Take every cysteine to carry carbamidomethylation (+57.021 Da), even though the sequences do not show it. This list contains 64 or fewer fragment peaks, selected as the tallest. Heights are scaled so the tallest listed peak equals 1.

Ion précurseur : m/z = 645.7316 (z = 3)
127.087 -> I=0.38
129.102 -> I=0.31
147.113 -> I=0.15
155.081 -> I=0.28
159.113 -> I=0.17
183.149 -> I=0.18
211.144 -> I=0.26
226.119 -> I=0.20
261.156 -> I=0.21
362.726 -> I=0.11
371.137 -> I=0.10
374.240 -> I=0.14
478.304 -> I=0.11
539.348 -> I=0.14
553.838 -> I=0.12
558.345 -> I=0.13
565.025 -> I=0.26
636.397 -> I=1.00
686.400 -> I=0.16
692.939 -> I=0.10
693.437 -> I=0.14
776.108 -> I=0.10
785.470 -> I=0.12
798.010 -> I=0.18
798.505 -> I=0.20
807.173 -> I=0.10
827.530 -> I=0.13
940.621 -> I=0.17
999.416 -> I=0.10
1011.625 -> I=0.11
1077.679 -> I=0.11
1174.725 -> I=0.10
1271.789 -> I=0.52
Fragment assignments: y(1) +K = 147.11 | y(2) +N = 261.16 | y(3) +L = 374.24 | y(7) = 827.53 | y(8) +L = 940.62 | y(9) +H = 1077.68 | y(9) 2+ = 539.35 | y(10) +P = 1174.73 | y(11) +P = 1271.79 | y(11) 2+ = 636.40 | y(12) 2+ +L = 692.94 | y(14) 2+ +PI = 798.01 | y(1)-H2O = 129.10 | b(3)-H2O = 226.12 | a(2) = 159.11 | int. GP-CO = 127.09 | int. GP = 155.08 | int. PI-CO = 183.15 | int. PI = 211.14 | int. PPHLL = 558.35 | int. PPHLLQ = 686.40 | y(12) 2+ M+1 = 693.44 | y(14) 2+ M+1 = 798.51
Top candidate: VSGPPILPPHLLQVILNK
Confidence: 99%
Modified residues: none | Molecular formula: C92H155N23O22 | Cleavages seen: 10 of 17 | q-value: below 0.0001 | Protein's organism: Trichoplusia ni | Neutral mass: 1934.173 Da | Stretches of unproven order: V1-P4, P5-I6, L12-I15

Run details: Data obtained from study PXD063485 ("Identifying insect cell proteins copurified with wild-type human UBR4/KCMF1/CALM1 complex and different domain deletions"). The specimen is from Trichoplusia ni. Experimental condition: strain: High Five cells; material: purified recombinant human UBR4/KCMF1/CALM1 complex with copurified insect proteins; extract: HisTrap affinity and size-exclusion purification. Proteins were subjected to digestion with trypsin. Mass spectrometer Orbitrap Exploris 480, fragmentation HCD.